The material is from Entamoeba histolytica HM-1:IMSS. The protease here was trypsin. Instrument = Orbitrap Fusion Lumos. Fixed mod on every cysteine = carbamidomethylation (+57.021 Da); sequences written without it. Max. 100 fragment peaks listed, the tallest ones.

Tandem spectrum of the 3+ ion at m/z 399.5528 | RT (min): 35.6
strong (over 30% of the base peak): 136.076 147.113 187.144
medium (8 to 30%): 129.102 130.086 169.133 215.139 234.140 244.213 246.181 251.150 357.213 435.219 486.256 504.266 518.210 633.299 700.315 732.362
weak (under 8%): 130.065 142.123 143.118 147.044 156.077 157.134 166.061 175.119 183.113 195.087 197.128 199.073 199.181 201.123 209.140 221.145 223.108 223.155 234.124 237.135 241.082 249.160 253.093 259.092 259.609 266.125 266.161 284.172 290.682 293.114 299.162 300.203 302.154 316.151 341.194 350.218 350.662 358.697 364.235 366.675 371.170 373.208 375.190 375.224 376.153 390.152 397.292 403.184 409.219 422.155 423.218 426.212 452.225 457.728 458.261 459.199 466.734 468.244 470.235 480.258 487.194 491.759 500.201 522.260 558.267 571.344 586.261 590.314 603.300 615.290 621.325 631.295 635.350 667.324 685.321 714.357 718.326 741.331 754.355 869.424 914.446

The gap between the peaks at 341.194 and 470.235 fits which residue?
Here the gap is 129.041, a match for glutamate (E) with its residue mass of 129.043.

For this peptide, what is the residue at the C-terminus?
It is lysine (K).

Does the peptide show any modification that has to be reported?
No modifications to list.

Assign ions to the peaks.
y1 (147.113), y2 (284.172), y3 (341.194), y4 (470.235), y5 (633.299), y6 (732.362), y7 (869.424), y7 2+ (435.219), y8 2+ (491.759), b2 (215.139), y1-H2O (129.102), y1-NH3 (130.086), y2-H2O (266.161), y4-H2O (452.225), y5-H2O (615.290), y6-H2O (714.357), y7-H2O 2+ (426.212), b2-H2O (197.128), a2 (187.144), int(GH) (195.087), int(HV-CO) (209.140), int(LH-CO) (223.155), int(HV) (237.135), int(LH) (251.150), int(YE) (293.114), int(LHV) (350.218), int(LLH) (364.235), int(YEGH) (487.194), Imm-Y (136.076)

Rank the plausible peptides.
TLLHVYEGHK, confident, 99%

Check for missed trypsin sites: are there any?
None were missed.

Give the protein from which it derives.
Coatomer alpha subunit, putative (EHI_088090, A0A8U0WPY0), residues 46 to 55.

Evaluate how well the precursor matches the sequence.
Using the theoretical m/z of 399.5523, one obtains an error of +1.3 ppm.